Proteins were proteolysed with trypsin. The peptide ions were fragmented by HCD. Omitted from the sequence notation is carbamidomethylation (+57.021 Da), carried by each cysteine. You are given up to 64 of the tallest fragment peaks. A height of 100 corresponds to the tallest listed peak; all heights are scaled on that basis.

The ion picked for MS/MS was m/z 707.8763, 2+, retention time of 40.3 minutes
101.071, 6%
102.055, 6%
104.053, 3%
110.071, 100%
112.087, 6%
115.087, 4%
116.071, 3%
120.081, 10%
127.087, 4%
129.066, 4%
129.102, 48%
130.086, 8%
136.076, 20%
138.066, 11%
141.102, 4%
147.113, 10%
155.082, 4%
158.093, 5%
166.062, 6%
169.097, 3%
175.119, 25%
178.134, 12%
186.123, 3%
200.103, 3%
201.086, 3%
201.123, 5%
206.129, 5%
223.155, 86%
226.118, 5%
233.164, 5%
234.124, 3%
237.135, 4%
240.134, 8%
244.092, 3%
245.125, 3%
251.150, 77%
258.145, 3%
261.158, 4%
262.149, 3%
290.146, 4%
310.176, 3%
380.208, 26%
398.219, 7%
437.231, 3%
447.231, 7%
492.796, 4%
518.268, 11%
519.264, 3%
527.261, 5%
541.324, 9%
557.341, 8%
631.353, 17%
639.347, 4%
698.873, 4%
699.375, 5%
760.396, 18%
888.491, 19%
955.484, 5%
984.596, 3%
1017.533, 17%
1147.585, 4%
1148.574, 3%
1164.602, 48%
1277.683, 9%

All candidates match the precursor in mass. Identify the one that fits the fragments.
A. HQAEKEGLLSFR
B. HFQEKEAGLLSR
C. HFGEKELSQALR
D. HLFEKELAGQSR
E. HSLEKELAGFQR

HLFEKELAGQSR (D).

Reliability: almost certain, 99%
Interpreted peaks:
101.071	Q immonium
102.055	E immonium
110.071	H immonium
112.087	R-NH3 immonium
120.081	F immonium
129.066	AG internal
158.093	y1-NH3+
175.119	y1+
223.155	a2+
233.164	LF-CO internal
240.134	EK-H2O internal
245.125	y2-NH3+
251.150	b2+
258.145	EK internal
261.158	LF internal
262.149	y2+
380.208	b3-H2O+
398.219	b3+
447.231	y4+
518.268	y5+
527.261	b4+
631.353	y6+
639.347	y11++
698.873	precursor-H2O++
699.375	precursor-H2O++ isotope
760.396	y7+
888.491	y8+
1017.533	y9+
1164.602	y10+
1277.683	y11+